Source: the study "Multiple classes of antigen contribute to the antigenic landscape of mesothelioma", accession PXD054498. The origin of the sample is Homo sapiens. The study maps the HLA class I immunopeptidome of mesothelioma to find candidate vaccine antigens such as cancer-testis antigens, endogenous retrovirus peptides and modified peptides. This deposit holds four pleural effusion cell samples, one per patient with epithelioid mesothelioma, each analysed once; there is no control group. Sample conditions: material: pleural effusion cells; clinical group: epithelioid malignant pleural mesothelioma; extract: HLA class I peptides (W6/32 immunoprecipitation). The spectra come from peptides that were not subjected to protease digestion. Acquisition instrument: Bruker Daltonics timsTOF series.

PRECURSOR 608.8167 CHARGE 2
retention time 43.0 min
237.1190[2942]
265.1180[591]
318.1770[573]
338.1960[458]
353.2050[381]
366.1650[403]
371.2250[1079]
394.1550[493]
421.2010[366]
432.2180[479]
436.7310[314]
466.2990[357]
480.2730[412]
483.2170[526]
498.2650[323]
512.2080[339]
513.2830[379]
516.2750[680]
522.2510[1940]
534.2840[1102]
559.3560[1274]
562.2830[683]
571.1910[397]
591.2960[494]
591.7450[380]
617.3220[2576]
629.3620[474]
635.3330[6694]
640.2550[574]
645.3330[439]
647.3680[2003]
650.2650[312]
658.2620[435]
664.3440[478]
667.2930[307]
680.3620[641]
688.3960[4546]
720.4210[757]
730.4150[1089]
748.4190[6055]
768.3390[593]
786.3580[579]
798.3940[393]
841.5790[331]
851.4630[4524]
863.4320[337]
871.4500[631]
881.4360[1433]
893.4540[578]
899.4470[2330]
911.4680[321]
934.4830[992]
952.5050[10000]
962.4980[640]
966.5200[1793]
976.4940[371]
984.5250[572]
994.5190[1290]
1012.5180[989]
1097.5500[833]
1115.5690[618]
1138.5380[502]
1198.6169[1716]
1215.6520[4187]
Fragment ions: 318.1770 (y2), 559.3560 (y4), 688.3960 (y5), 851.4630 (y6), 952.5050 (y7), 1115.5690 (y8), 265.1180 (b2), 366.1650 (b3), 658.2620 (b5), 786.3580 (b6), 899.4470 (b7), 1012.5180 (b8), 934.4830 (y7-H2O), 1097.5500 (y8-H2O), 640.2550 (b5-H2O), 768.3390 (b6-H2O), 881.4360 (b7-H2O), 994.5190 (b8-H2O), 498.2650 (b8-NH3 2+), 237.1190 (a2), 871.4500 (a7), 984.5250 (a8), 371.2250 (internal-EKL), 394.1550 (internal-TYE), 421.2010 (internal-YEK), 522.2510 (internal-TYEK), 534.2840 (internal-YEKL)
Rank 1: TYTYEKLLW 99%
Bond coverage: 8 of 8
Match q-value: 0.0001
Protein match: Catenin beta-1 (CTNNB1, P35222)
Position in protein: 330-338
Residues whose order the peaks leave open: none